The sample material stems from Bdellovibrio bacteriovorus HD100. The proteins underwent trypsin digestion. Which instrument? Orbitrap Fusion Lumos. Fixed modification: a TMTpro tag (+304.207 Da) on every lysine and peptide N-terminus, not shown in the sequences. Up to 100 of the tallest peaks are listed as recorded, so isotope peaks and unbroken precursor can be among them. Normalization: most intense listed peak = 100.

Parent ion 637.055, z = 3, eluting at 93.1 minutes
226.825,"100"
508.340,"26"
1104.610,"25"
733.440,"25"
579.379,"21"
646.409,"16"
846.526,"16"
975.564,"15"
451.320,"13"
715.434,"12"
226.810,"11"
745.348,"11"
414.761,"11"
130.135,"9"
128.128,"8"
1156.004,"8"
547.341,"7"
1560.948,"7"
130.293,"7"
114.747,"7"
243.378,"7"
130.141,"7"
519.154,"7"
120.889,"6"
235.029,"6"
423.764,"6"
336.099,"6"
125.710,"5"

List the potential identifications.
LEVSLEELLAGK (0.99)

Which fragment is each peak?
451.320 -> y1; 508.340 -> y2; 579.379 -> y3; 547.341 -> b2; 646.409 -> b3; 733.440 -> b4; 846.526 -> b5; 975.564 -> b6; 1104.610 -> b7; 715.434 -> b4-H2O; 128.128 -> reporter ion; 130.135 -> reporter ion; 130.141 -> reporter ion

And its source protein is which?
Uncharacterized protein (Bd2361, Q6MKM7), residues 240 to 251.

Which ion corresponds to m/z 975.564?
You are looking at b6 at m/z 975.564, which corresponds to the first 6 residues (LEVSLE), charge 1+.